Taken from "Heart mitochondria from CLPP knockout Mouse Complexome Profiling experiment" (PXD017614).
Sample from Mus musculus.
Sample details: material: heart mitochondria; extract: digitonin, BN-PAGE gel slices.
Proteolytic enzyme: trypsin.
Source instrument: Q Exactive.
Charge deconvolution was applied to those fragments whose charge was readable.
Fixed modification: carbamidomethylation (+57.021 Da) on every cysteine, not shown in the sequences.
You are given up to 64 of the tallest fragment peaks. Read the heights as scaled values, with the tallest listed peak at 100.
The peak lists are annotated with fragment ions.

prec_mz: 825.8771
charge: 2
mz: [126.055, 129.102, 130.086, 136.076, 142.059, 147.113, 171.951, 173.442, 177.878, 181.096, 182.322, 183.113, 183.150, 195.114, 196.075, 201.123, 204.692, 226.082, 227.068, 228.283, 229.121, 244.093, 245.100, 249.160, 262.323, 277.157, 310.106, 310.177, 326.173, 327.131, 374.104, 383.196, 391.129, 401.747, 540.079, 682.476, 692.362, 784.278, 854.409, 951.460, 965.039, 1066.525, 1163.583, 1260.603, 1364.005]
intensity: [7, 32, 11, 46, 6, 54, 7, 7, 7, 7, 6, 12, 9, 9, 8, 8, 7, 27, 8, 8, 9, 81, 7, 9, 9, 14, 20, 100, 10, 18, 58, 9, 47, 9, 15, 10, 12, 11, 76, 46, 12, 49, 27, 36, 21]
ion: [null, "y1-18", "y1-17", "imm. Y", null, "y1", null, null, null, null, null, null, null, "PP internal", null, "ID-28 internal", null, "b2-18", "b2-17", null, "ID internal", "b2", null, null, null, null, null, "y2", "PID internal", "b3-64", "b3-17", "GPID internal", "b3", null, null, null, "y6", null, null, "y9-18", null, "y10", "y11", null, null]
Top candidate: QDM[+15.9949]PPPGGYGPIDYK 99%
PTMs: oxidation on M3 | Formula: C74H107N17O24S | Error: +0.1 ppm | Intensity explained: 66% | Cleavages seen: 7 of 14 | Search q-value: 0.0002 | Species: Mus musculus | Neutral mass: 1649.740 Da | Order taken from the database: Q1-D2, P6-Y9, G10-D13